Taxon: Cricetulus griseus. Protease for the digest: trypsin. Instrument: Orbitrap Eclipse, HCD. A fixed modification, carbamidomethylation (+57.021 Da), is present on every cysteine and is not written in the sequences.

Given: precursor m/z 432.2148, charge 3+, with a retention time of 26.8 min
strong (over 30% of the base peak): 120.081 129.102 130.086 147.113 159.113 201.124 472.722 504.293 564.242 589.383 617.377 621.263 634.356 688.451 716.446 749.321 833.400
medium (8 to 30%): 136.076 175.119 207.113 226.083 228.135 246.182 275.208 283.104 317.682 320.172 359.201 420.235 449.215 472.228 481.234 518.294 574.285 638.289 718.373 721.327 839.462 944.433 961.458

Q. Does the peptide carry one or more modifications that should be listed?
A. No, there is none to report.

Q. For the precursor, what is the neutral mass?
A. The neutral mass is 1293.623 Da, from (m/z − 1.00728) × 3.

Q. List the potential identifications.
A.
1) FSVQDAENEKK | 99%

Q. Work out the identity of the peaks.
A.
y1: 147.113
y2: 275.208
y4: 518.294
y6: 718.373
y7: 833.400
y8: 961.458
y8^2+: 481.234
y10^2+: 574.285
y1-18: 129.102
y1-17: 130.086
y8-17: 944.433
y8-18^2+: 472.228
y8-17^2+: 472.722
a2: 207.113
immonium F: 120.081

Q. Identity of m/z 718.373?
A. m/z 718.373 is y6: the last 6 residues (AENEKK), charge 1+.

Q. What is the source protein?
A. Solute carrier family 39 (zinc transporter), member 10 (Slc39a10, A0A8C2M787), residues 51 to 61 (not unique: other genes encoding it, 1).

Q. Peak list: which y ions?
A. y1, y2, y4, y6, y7, y8 and y10.

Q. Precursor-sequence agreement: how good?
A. Using the theoretical m/z of 432.2140, one obtains an error of +1.9 ppm.